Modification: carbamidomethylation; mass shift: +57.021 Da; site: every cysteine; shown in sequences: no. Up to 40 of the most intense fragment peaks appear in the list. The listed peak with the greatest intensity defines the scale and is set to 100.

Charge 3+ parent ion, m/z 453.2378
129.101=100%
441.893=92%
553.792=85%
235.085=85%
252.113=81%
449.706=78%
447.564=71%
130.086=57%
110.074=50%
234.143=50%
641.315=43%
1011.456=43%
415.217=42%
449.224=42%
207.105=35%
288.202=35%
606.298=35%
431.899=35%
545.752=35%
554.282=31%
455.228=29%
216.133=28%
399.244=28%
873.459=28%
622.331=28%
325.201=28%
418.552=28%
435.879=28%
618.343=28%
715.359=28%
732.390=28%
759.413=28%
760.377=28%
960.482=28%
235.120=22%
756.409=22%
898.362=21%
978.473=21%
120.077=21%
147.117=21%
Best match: NHNNDRFILSK
Estimated confidence: secure
Elemental formula: C58H92N20O18 | Calculated monoisotopic mass: 1356.6898 Da | Error: +1.3 ppm | Intensity explained: 48% | Bond coverage: 6 of 10 | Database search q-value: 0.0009 | Order not shown by the fragments: N3-F7
Labelled peaks:
129.101=100% [y1-H2O]
441.893=92% [n/a]
553.792=85% [y9++]
235.085=85% [b2-NH3]
252.113=81% [b2]
449.706=78% [b7++]
447.564=71% [parent-NH3+++]
130.086=57% [y1-NH3]
110.074=50% [immonium H]
234.143=50% [y2]
641.315=43% [n/a]
1011.456=43% [b8]
415.217=42% [n/a]
449.224=42% [n/a]
207.105=35% [n/a]
288.202=35% [n/a]
606.298=35% [b10++]
431.899=35% [n/a]
545.752=35% [n/a]
554.282=31% [n/a]
455.228=29% [n/a]
216.133=28% [y2-H2O]
399.244=28% [n/a]
873.459=28% [n/a]
622.331=28% [y10++]
325.201=28% [n/a]
418.552=28% [n/a]
435.879=28% [n/a]
618.343=28% [n/a]
715.359=28% [n/a]
732.390=28% [n/a]
759.413=28% [n/a]
760.377=28% [n/a]
960.482=28% [n/a]
235.120=22% [n/a]
756.409=22% [n/a]
898.362=21% [n/a]
978.473=21% [n/a]
120.077=21% [n/a]
147.117=21% [n/a]

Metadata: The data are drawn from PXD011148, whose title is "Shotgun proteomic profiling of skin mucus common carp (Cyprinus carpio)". The sample was obtained from Cyprinus carpio. Sample conditions: material: skin mucus; treatment: Ichthyophthirius multifiliis exposure by cohabitation; time: 1 day post-exposure; group: exposed 1 day. Digestion of the proteins employed trypsin. Instrument for these spectra: TripleTOF 5600.